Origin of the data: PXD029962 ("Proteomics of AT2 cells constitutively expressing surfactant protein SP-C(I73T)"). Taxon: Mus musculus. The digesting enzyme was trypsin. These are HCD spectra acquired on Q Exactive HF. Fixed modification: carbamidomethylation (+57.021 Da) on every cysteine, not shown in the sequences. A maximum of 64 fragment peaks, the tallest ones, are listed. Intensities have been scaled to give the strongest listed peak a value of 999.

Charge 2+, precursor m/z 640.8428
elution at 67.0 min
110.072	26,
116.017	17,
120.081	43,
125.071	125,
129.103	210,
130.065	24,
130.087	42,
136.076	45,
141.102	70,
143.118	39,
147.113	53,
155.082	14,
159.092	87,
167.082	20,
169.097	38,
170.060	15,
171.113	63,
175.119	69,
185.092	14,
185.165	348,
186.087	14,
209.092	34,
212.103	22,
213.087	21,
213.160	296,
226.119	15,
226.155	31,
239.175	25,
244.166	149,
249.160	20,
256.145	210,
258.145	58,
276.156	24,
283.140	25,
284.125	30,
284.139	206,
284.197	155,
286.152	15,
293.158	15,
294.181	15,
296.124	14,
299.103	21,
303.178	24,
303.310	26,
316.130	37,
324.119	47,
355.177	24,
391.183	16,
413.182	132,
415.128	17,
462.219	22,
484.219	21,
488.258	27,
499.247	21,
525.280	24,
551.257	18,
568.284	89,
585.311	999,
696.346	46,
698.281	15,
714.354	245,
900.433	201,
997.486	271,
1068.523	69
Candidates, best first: {"VLAPWEPGQQR": "confident"}
Modified residues: none; Chemical formula: C58H89N17O16; Theoretical neutral mass: 1279.6673 Da; Error: +2.9 ppm; Matched intensity: 73%; Bonds covered: 8 of 10; From protein: Uncharacterized protein C11orf16 homolog (D7h11orf16, Q9JJR6); Protein positions: 159-169; Organism: Mus musculus
Ions assigned: 175.12 y1 +R, 303.18 y2 +Q, 488.26 y4 +GQ, 585.31 y5 +P, 293.16 y5++, 714.35 y6 +E, 900.43 y7 +W, 997.49 y8 +P, 499.25 y8++, 1068.52 y9 +A, 213.16 b2 +VL, 284.20 b3 +A, 286.15 y2-NH3, 568.28 y5-NH3, 696.35 y6-H2O, 185.17 a2, 141.10 internal AP-CO, 155.08 internal PG, 169.10 internal AP, 186.09 internal GQ, 256.15 internal PW-CO, 283.14 internal PGQ, 284.13 internal EPG, 284.14 internal PW, 316.13 internal WE, 355.18 internal APW, 413.18 internal PWE, 484.22 internal APWE, 159.09 imm W